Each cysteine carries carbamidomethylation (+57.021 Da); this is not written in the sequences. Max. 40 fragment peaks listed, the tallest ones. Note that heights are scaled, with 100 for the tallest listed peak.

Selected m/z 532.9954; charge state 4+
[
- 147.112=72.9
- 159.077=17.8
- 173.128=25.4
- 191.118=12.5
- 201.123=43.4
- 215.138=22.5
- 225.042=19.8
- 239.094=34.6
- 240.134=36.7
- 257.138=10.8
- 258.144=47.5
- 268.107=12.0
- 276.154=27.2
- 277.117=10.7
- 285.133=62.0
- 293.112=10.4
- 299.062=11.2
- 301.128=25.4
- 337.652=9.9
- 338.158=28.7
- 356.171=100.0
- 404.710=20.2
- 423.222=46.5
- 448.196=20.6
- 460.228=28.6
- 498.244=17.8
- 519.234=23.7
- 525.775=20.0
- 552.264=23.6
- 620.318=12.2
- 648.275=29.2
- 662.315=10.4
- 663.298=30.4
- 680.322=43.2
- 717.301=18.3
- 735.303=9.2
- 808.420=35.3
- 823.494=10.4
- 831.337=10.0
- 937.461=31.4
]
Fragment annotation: 147.11 -> y1, 276.15 -> y2, 423.22 -> y3, 552.26 -> y4, 680.32 -> y5, 808.42 -> y6, 404.71 -> y6²⁺, 937.46 -> y7, 525.78 -> y8²⁺, 356.17 -> b3, 519.23 -> b4, 648.28 -> b5, 735.30 -> b6, 258.14 -> y2-H2O, 662.32 -> y5-H2O, 663.30 -> y5-NH3, 460.23 -> y7-H2O²⁺, 338.16 -> b3-H2O, 717.30 -> b6-H2O, 831.34 -> b7-H2O, 191.12 -> a2, 257.14 -> int. FH-CO, 277.12 -> int. EF, 285.13 -> int. FH, 293.11 -> int. YE, 301.13 -> int. HY, 448.20 -> int. FHY
Rank 1: AFHYESNNDLEKQEFEK with an M+1 precursor (0.90)
Modified residues: none | Matched intensity: 75% | Taxon: Homo sapiens | Residues the ladder does not order: A1-H3, N7-D9

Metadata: The sample material stems from Homo sapiens. Leukocyte subsets isolated from blood by positive magnetic enrichment of CD14, CD4, CD8, CD19 and CD56; quantitative proteome analysis by LC-MS/MS on a Q Exactive. Experimental condition: clinical group: rheumatoid arthritis; material: CD14+ monocytes; treatment: tocilizumab; time: 4 months; method: LC-MS/MS Q Exactive. Enzymatic digestion was performed using trypsin. The fragmentation method was HCD.